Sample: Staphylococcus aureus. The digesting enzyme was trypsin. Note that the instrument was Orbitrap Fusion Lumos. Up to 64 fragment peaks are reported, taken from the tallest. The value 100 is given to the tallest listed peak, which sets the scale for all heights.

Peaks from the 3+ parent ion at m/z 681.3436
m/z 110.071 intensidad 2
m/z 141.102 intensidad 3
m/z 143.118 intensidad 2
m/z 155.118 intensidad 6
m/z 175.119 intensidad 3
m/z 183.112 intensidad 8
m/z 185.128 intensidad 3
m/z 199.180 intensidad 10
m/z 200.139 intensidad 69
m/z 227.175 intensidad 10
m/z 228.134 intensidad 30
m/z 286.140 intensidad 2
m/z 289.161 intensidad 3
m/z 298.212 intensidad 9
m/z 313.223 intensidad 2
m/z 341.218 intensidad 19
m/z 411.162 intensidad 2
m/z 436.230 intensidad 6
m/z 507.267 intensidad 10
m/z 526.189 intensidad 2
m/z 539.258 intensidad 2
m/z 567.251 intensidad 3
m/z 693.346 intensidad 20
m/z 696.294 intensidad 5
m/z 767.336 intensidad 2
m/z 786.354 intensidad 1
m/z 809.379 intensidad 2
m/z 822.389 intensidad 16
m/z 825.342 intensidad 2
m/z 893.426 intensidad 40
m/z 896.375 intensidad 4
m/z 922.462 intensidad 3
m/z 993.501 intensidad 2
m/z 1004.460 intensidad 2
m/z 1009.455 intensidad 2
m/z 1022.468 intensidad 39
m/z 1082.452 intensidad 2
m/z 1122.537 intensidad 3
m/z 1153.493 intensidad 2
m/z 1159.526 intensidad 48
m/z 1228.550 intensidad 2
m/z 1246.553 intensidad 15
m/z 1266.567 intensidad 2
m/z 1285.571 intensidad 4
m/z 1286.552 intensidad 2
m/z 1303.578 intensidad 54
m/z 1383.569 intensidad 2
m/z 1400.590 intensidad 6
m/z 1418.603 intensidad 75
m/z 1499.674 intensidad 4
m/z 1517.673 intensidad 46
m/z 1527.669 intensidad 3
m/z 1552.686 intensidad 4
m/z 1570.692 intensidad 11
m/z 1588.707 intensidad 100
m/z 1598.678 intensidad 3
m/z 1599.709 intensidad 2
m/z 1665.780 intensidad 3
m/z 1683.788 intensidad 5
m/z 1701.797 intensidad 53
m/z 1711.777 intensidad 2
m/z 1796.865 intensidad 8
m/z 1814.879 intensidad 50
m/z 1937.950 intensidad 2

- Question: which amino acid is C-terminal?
  Arginine [R].

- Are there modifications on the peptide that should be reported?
  Modifications to report: none.

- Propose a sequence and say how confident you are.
  NILIAVDGSHEAEWAFNR
Certainty: 0.99

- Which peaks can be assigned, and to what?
  110.071  immonium H
175.119  y1
185.128  internal-IA
199.180  internal-IL-CO
200.139  a2
227.175  internal-IL
228.134  b2
286.140  internal-AVD
289.161  y2
298.212  internal-LIA
313.223  a3
341.218  b3
411.162  internal-GSHE
436.230  y3
507.267  y4
693.346  y5
822.389  y6
893.426  y7
1004.460  y8-H2O
1022.468  y8
1159.526  y9
1228.550  y10-H2O
1246.553  y10
1285.571  y11-H2O
1286.552  y11-NH3
1303.578  y11
1400.590  y12-H2O
1418.603  y12
1499.674  y13-H2O
1517.673  y13
1570.692  y14-H2O
1588.707  y14
1683.788  y15-H2O
1701.797  y15
1796.865  y16-H2O
1814.879  y16

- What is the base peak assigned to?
  Ion y14 is the peak at m/z 1588.707: the last 14 residues (AVDGSHEAEWAFNR), charge 1+.

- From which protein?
  Putative universal stress protein SAV1710 (SAV1710, Q99TF3), residues 6 to 23.